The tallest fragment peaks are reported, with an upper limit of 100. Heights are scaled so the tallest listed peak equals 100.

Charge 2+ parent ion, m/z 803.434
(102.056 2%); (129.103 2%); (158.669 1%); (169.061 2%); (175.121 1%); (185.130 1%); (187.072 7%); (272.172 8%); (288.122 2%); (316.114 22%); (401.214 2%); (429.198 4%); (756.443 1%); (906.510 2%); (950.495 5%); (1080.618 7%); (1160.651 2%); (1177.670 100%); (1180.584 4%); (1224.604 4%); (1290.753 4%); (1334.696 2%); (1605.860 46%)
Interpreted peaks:
102.06 → a1
169.06 → b2-H2O
175.12 → y1
187.07 → b2
272.17 → y2
288.12 → a3
316.11 → b3
401.21 → y3
429.20 → b4
756.44 → y6
1080.62 → y9
1160.65 → y10-NH3
1177.67 → y10
1290.75 → y11
1334.70 → b12
1605.86 → precursor
Matches:
- [Acetyl]-SGELPPNINIKEPR, probability 99%
Modified residues: acetylation on the N-terminus
Share of listed intensity explained: 92%
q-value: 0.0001
Precursor neutral mass: 1604.853 Da
Stretches of unproven order: S1-G2, P6-I8, N9-K11

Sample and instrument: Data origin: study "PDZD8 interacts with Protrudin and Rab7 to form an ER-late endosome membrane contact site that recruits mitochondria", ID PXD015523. In terms of species, the sample is from Homo sapiens. The study identifies interaction partners of the ER protein PDZD8 and of Protrudin (ZFYVE27) to characterise an ER–late endosome membrane contact site. Endogenous proteins were immunoprecipitated from crosslinked HCT116 cells with anti-PDZD8 or anti-Protrudin antibodies, or without antibody as control, in three biological replicates each, and analysed by label-free mass spectrometry. Experimental condition: strain: HCT116; material: cells; treatment: DSP crosslinking; extract: immunoprecipitation, on-bead tryptic digest. Cleavage enzyme: trypsin. Source instrument: Q Exactive Plus. Charge deconvolution was applied to those fragments whose charge was readable.